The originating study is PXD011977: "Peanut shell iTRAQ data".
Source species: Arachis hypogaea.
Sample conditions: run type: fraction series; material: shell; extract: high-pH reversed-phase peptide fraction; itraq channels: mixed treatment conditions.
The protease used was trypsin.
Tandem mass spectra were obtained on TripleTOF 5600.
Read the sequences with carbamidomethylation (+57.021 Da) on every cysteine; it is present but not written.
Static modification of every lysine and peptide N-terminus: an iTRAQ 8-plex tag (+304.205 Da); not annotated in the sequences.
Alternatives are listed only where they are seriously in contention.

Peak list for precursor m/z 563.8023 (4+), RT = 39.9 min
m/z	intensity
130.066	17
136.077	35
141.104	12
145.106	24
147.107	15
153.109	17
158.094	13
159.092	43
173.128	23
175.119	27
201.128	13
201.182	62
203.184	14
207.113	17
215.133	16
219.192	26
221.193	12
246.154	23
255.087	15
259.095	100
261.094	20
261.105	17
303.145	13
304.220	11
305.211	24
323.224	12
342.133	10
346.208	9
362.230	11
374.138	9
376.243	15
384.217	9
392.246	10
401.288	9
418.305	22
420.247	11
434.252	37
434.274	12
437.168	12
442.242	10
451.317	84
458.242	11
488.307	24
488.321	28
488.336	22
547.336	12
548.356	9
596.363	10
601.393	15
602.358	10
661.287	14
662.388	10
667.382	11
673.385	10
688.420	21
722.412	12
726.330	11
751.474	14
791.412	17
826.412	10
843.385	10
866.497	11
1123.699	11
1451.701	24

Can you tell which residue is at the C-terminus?
It is arginine (R).

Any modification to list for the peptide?
None to report.

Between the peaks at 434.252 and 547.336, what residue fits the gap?
Gap 113.084: leucine or isoleucine (L/I), residue mass 113.084.

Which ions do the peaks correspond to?
Imm-Y 136.077 | y1-NH3 158.094 | y1 175.119 | cleaved tag 305.211 | y3 401.288 | b1 434.252 | y4 488.321 | b2 547.336 | y12-H2O^2 722.412 | b4 791.412 | b11^2 826.412 | b9 1451.701

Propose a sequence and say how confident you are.
ELEDYRPEDISLSLLR
Confidence: near certain
Could also be: nothing close

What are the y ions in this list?
y1, y3 and y4.